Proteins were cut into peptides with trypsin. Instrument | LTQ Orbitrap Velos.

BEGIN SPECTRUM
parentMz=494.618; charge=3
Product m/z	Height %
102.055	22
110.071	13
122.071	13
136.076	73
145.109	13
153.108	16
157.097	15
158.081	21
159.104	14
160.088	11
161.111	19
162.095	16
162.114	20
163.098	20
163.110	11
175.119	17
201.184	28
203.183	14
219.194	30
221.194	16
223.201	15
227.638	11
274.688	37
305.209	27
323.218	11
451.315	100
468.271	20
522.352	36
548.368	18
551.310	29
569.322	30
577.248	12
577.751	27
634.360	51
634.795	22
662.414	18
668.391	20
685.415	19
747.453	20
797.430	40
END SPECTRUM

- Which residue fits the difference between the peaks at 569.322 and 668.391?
  Delta = 99.069; match: valine (V) (residue mass 99.068).

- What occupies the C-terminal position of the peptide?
  Lysine, symbol K.

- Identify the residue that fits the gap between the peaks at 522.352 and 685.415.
  For a gap of 163.063, the match is tyrosine (Y), with residue mass 163.063.

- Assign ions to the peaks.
  451.315 y1, 136.076 imm. Y, 797.430 b4, 522.352 y2, 569.322 b2, 551.310 b2-H2O, 305.209 whole tag, 102.055 imm. E, 468.271 b1, 668.391 b3, 685.415 y3

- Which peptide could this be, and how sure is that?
  * [iTRAQ8plex]-YTVEYAK[iTRAQ8plex], high